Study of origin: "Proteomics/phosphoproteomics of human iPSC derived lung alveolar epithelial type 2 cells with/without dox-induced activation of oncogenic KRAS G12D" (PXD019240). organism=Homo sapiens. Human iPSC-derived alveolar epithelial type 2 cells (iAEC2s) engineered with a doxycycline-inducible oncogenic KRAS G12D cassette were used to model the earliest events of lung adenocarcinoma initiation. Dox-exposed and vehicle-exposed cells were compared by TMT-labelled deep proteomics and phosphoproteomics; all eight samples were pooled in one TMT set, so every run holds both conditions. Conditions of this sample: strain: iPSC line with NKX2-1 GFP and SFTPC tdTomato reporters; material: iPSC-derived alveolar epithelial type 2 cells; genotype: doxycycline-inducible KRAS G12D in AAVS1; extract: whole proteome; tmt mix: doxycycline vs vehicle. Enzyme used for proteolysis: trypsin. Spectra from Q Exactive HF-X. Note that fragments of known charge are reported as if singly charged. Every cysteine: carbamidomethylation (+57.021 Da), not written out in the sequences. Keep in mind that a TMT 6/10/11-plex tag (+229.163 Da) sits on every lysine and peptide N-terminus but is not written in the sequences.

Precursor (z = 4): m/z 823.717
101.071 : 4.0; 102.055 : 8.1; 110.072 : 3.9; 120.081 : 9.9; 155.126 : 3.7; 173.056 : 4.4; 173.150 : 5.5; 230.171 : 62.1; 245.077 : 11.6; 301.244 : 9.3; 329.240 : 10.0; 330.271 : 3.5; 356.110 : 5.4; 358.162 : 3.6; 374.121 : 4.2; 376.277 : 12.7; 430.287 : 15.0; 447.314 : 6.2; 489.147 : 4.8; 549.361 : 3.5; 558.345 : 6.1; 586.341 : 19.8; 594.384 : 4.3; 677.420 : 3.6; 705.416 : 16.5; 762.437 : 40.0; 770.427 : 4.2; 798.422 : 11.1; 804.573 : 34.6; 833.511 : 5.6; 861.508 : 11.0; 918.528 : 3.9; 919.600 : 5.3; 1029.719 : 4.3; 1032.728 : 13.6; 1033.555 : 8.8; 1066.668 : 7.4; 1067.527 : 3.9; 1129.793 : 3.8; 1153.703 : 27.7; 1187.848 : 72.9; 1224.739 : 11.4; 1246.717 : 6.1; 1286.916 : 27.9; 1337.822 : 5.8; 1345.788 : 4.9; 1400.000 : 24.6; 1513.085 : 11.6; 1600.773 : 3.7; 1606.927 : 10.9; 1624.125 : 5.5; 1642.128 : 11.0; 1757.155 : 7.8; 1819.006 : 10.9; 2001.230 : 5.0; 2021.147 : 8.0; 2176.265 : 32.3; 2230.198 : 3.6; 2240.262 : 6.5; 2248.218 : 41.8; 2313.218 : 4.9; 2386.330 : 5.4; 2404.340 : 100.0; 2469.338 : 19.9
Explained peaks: imm. Q 101.071, imm. E 102.055, imm. F 120.081, tag ion 230.171, a1 301.244, b1 329.240, internal-DEE-18 356.110, internal-DEI 358.162, internal-DEE 374.121, y1 376.277, b2 430.287, internal-DEED 489.147, a3 549.361, a4 677.420, b4 705.416, b5 762.437, a6 833.511, b6 861.508, b7 918.528, b8 1033.555, y4 1187.848, y5 1286.916, y6 1400.000, y7 1513.085, y8-18 1624.125, y8 1642.128, y9 1757.155, y11 2001.230
Potential peptides:
1. VTFQGVGDEEDEDEIIVPKKK (secure)
Modified residues: only the fixed ones
Elemental formula: C136[13C]16H247N29[15N]4O46
Monoisotopic mass: 3290.8421 Da
Matched intensity: 47%
Backbone bonds with an ion: 15 of 20
Protein: CD2 antigen cytoplasmic tail-binding protein 2 (CD2BP2, O95400)
Residues: 6-26
Protein's organism: Homo sapiens